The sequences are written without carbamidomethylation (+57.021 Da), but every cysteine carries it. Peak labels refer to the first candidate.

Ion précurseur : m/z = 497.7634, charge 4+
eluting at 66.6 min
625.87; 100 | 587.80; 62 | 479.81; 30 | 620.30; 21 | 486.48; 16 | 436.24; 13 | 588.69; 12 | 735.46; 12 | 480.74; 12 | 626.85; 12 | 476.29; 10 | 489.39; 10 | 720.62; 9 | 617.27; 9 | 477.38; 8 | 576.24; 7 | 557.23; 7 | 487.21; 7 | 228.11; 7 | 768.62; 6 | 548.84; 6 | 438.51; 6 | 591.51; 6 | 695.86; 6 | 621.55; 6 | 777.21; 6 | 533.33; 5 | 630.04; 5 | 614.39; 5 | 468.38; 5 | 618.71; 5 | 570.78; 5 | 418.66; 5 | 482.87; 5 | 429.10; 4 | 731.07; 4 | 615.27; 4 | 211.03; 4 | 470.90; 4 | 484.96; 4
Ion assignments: b2-17 211.03, b2 228.11, y4 436.24, y10(2+) 557.23, b9(2+) 570.78, y15(3+) 587.80, y6 620.30, y16(3+) 625.87, b12(2+) 720.62, y13(2+) 731.07, y7 735.46
Possible peptides:
- INYHAFEQHLDALFAAK [secure, 99%]
Chemical formula: C93H134N24O25
Intensity explained: 52%
Measured neutral mass: 1987.024 Da
Order not shown by the fragments: Y3-H4, A5-E7, Q8-H9, F14-K17

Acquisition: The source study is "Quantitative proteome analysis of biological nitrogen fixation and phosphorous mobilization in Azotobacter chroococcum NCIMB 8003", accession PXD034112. The sample: organism: Azotobacter chroococcum; strain: NCIMB 8003; material: cells. Peptides were generated by digestion with trypsin. The mass spectrometer used was Orbitrap Fusion, with CID as the fragmentation method. Fragment tolerance: 0.5 m/z.